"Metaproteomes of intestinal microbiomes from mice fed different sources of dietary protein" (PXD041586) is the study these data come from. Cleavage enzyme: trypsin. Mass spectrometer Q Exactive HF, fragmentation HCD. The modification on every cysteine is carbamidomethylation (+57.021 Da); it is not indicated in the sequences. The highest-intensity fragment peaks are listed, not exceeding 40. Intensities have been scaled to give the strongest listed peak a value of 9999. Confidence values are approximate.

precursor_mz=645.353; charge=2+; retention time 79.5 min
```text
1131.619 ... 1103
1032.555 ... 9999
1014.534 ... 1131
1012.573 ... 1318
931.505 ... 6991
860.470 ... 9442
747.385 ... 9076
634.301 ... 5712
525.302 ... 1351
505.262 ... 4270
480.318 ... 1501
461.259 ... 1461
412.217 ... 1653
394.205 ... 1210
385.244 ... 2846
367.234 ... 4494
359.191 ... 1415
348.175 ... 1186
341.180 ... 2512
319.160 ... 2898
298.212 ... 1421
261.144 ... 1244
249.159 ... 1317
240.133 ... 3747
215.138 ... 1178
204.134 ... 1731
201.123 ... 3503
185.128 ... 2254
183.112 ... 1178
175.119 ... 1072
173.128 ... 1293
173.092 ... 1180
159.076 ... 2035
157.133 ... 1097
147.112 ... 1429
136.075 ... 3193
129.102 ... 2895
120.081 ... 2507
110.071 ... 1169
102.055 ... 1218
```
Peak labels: 147.112 is y1, 204.134 is y2, 319.160 is y3, 505.262 is y5, 634.301 is y6, 747.385 is y7, 860.470 is y8, 931.505 is y9, 1032.555 is y10, 1131.619 is y11, 159.076 is b2, 359.191 is b4, 129.102 is y1-H2O, 240.133 is b3-H2O, 341.180 is b4-H2O, 412.217 is b5-H2O, 525.302 is b6-H2O, 157.133 is int AL-CO, 173.092 is int TA, 173.128 is int VT-CO, 183.112 is int VT-H2O, 185.128 is int AL, 201.123 is int VT, 298.212 is int ALI, 385.244 is int VTAL, 102.055 is immonium E
ID: ASVTALIESVN(deam)GK
Probability correct: 99%
Modified residues: deamidation on N11; Formula: C55H96N14O21; Theoretical neutral mass: 1288.6874 Da; Explained intensity: 78%; Backbone bonds with an ion: 10 of 12; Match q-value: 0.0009; Observed mass: 1288.691 Da